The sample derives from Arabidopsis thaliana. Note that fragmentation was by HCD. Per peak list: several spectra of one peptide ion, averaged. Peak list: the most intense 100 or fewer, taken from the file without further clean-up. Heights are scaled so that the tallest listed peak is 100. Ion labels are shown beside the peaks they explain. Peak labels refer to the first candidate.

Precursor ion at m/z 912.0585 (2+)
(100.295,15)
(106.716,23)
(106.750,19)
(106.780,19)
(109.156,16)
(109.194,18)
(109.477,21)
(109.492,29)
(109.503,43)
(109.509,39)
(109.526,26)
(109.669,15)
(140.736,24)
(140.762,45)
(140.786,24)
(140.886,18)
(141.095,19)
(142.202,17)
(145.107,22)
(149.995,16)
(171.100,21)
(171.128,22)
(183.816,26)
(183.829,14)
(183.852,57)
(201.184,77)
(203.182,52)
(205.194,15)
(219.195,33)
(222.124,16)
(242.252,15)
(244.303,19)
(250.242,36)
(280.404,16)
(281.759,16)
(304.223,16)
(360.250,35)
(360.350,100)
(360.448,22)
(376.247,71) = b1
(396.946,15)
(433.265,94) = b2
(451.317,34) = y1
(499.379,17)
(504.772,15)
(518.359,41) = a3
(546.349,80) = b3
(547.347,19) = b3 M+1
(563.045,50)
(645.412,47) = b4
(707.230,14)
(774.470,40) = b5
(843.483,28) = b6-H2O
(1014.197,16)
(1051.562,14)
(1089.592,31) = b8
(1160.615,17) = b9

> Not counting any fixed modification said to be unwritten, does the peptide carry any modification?
Yes: an iTRAQ 8-plex tag on the N-terminus and an iTRAQ 8-plex tag on K12.

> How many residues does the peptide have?
Peptide length = 12 residues.

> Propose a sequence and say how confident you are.
[iTRAQ8plex]-AGIVESLDALVK[iTRAQ8plex], probability 0.99

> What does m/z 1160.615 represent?
Peak m/z 1160.615 -> b9: the first 9 residues (AGIVESLDA), charge 1+.